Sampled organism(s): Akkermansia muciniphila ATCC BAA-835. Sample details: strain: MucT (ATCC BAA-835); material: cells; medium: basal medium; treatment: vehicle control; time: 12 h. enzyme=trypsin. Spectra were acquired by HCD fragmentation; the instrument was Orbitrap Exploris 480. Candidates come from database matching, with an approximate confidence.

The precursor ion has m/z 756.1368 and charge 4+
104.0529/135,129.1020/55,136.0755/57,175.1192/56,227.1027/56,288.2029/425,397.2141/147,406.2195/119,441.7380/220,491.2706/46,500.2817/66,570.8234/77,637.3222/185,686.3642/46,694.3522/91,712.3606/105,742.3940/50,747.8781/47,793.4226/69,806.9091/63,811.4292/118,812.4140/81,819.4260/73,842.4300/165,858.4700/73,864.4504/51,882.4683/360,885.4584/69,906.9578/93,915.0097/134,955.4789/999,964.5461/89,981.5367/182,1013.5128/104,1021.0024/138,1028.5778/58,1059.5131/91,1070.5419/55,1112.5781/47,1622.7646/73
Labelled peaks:
175.12 → y1+ +R
288.20 → y2+ +L
570.82 → y9++
742.39 → y12++ +EVD
806.91 → y13++ +E
842.43 → y14++ +A
906.96 → y15++ +E
955.48 → y16++ +P
637.32 → y16+++
1021.00 → y17++ +M
1070.54 → y18++ +V
712.36 → b7+
811.43 → b8+ +V
406.22 → b8++
882.47 → b9+ +A
441.74 → b9++
981.54 → b10+ +V
491.27 → b10++
1112.58 → b11+ +M
694.35 → b7-H2O+
793.42 → b8-H2O+
397.21 → b8-H2O++
864.45 → b9-H2O+
227.10 → internal PE
104.05 → imm(M)
Rank 1: IHTSTATVAVMPEAEEVDIEIRPEDLR (prob. 0.90)
Formula: C129H213N35O46S
Calculated monoisotopic mass: 3020.5125 Da
Mass error: +1.9 ppm
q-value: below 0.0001
Protein: Peptide chain release factor 1 (prfA, B2UL99)
Location: 196-222
Order not shown by the fragments: I1-T7, E16-D18, I19-D25